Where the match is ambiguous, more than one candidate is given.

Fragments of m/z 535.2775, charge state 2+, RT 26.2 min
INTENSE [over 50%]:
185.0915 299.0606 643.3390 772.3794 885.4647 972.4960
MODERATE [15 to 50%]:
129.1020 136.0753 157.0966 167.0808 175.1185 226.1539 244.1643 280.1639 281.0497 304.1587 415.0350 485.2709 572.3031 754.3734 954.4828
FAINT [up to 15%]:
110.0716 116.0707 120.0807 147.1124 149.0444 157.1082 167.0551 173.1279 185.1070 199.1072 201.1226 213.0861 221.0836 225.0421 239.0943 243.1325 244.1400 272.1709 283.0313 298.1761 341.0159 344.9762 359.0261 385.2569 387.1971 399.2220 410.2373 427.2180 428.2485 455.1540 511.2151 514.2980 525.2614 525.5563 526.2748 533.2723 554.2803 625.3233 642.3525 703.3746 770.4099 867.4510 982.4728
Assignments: 147.11: y1 +K, 244.16: y2 +P, 428.25: y4 +PS, 485.27: y5 +G, 572.30: y6 +S, 643.34: y7 +A, 772.38: y8 +E, 885.46: y9 +L, 972.50: y10 +S, 185.09: b2 +PS, 298.18: b3 +L, 427.22: b4 +E, 129.10: y1-H2O, 226.15: y2-H2O, 410.24: y4-H2O, 625.32: y7-H2O, 754.37: y8-H2O, 867.45: y9-H2O, 954.48: y10-H2O, 167.08: b2-H2O, 280.16: b3-H2O, 157.10: a2, 399.22: a4, 526.27: p-H2O++, 173.13: int(SL-CO), 201.12: int(SL), 243.13: int(LE)
Possible sequences:
  PSLEASGPSPK, probability 99%
Modified residues: none
Formula: C46H76N12O17
Monoisotopic mass: 1068.5451 Da
Mass error: -4.4 ppm
Organism: Homo sapiens

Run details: The sample analysed here came from Homo sapiens. Fragment ions were generated by HCD.